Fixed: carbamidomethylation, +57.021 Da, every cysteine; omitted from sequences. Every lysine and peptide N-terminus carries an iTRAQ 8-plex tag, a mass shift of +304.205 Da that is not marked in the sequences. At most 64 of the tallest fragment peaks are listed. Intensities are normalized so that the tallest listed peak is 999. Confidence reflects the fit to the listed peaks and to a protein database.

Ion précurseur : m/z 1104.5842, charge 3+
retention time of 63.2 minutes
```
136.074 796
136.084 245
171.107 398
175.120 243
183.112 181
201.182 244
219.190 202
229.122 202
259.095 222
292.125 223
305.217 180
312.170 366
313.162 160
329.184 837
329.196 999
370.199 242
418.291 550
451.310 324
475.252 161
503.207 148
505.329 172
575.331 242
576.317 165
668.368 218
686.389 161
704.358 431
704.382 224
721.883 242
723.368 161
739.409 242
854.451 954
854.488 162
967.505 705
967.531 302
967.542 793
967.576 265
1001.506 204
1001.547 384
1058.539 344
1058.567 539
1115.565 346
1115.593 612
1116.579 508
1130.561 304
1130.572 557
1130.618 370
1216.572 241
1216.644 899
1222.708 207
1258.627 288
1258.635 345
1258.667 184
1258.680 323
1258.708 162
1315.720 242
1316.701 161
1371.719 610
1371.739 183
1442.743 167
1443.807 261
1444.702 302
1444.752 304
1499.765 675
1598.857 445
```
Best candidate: ISYADLYQLAGVVAVEVTGGPTVEFVPGR - 99%
Modifications: only the fixed ones; Theoretical neutral mass: 3310.7756 Da; Precursor mass error: -13.5 ppm; Matched intensity: 42%; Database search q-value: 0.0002; Protein match: L-ascorbate peroxidase (Ahy_A03g016422, A0A445A8F3); Residues: 90-118; Neutral mass: 3310.731 Da; Residues the ladder does not order: Y3-D5, A10-V12, V13-V15, P21-V23, F25-V26, P27-G28
Interpreted peaks: 136.074 is Y immonium; 175.120 is y1; 312.170 is y3-NH3; 329.196 is y3; 418.291 is b1; 505.329 is b2; 575.331 is y5; 704.382 is y6; 854.451 is b5; 967.542 is b6; 1001.547 is y9; 1058.567 is y10; 1115.593 is y11; 1130.618 is b7; 1216.644 is y12; 1258.667 is b8; 1315.720 is y13; 1371.739 is b9; 1444.752 is y14; 1598.857 is b12

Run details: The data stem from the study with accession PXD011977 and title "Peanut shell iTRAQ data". The sample analysed here came from Arachis hypogaea. Conditions of this sample: run type: fraction series; material: shell; extract: high-pH reversed-phase peptide fraction; itraq channels: mixed treatment conditions. Proteins were proteolysed with trypsin. Data were collected on TripleTOF 5600.